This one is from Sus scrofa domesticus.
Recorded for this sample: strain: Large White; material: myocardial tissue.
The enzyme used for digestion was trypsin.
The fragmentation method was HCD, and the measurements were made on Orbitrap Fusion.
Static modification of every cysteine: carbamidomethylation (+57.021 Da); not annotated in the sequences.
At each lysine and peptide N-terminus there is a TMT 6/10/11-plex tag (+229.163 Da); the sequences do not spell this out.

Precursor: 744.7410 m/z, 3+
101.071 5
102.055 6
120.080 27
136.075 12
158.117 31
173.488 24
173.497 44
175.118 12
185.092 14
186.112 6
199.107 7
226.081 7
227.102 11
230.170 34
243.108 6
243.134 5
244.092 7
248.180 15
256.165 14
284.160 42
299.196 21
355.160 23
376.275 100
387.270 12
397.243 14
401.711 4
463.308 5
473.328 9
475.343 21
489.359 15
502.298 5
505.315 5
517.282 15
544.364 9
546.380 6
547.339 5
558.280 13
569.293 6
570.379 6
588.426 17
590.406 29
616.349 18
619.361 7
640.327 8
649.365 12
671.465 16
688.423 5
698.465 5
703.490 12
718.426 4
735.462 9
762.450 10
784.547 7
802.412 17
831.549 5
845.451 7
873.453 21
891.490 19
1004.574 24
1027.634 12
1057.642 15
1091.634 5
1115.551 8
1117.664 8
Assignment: TGEVEGANQLLELFDLVR
Posterior probability: 0.99
Competing matches: none found
Formula: C96[13C]4H163N24[15N]O32
Monoisotopic mass: 2231.2001 Da
Error: +0.5 ppm
Species: Sus scrofa
Observed mass: 2231.201 Da
Peak identities: 175.118 y1 | 387.270 y3 | 502.298 y4 | 649.365 y5 | 762.450 y6 | 891.490 y7 | 1004.574 y8 | 1117.664 y9 | 517.282 b3 | 616.349 b4 | 802.412 b6 | 873.453 b7 | 1115.551 b9 | 845.451 a7 | 243.108 GAN internal | 101.071 immonium Q | 102.055 immonium E | 120.080 immonium F | 230.170 intact tag